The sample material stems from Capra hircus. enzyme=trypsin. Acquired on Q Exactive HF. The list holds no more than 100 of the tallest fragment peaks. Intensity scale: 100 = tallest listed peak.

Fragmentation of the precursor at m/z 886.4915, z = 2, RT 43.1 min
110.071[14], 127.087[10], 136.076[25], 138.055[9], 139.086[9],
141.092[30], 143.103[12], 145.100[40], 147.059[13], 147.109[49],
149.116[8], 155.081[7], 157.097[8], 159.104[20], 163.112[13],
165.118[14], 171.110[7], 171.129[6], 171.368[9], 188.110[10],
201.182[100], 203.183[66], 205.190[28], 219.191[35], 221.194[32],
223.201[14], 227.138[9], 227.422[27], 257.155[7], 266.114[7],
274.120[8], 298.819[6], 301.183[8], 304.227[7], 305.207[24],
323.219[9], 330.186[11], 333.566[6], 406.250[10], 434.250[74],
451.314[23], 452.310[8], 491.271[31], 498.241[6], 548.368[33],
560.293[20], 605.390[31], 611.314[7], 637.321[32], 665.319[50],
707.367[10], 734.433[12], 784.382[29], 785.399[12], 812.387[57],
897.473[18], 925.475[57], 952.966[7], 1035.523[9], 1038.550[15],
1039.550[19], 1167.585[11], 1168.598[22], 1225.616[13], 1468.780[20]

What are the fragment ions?
* 451.314 = y1 +K[iTRAQ8plex]
* 548.368 = y2 +P
* 605.390 = y3 +G
* 734.433 = y4 +E
* 434.250 = b1 +[iTRAQ8plex]-E
* 491.271 = b2 +G
* 665.319 = b3 +C[Propionamide]
* 812.387 = b4 +F
* 925.475 = b5 +L
* 1038.550 = b6 +L
* 1167.585 = b7 +E
* 406.250 = a1
* 637.321 = a3
* 897.473 = a5
* 1039.550 = b6 isotope

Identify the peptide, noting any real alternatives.
1. [iTRAQ8plex]-EGC[Propionamide]FLLEGPK[iTRAQ8plex]: good, 90%